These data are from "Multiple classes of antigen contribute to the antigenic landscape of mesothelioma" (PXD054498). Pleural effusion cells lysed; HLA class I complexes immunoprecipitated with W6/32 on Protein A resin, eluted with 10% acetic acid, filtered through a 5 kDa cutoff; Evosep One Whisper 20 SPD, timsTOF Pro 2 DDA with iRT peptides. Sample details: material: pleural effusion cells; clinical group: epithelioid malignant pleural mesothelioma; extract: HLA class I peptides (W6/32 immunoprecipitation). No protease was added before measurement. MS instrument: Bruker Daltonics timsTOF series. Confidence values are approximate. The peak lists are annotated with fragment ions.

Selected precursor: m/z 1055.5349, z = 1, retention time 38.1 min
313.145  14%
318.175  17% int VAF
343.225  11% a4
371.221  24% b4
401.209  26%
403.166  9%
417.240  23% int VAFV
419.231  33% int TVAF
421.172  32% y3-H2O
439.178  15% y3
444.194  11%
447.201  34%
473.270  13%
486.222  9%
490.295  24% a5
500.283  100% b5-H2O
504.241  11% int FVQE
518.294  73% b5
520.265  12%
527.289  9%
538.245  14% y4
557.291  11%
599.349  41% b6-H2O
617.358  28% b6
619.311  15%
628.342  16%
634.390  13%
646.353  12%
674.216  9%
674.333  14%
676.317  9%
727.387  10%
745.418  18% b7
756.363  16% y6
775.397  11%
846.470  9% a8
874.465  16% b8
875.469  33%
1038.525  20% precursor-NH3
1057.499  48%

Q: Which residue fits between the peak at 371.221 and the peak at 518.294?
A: The interval measures 147.073 and matches phenylalanine (F), residue mass 147.068.

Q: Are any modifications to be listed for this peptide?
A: None to report.

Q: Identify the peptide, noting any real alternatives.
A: VTVAFVQEY
Reliability: 99%
Alternative assignments: -

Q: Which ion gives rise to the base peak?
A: m/z 500.283 is b5-H2O: the first 5 residues (VTVAF), charge 1+ after loss of water.

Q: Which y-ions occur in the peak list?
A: y3, y4 and y6.

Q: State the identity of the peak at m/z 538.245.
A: The peak at m/z 538.245 belongs to y4, i.e. the last 4 residues (VQEY), charge 1+.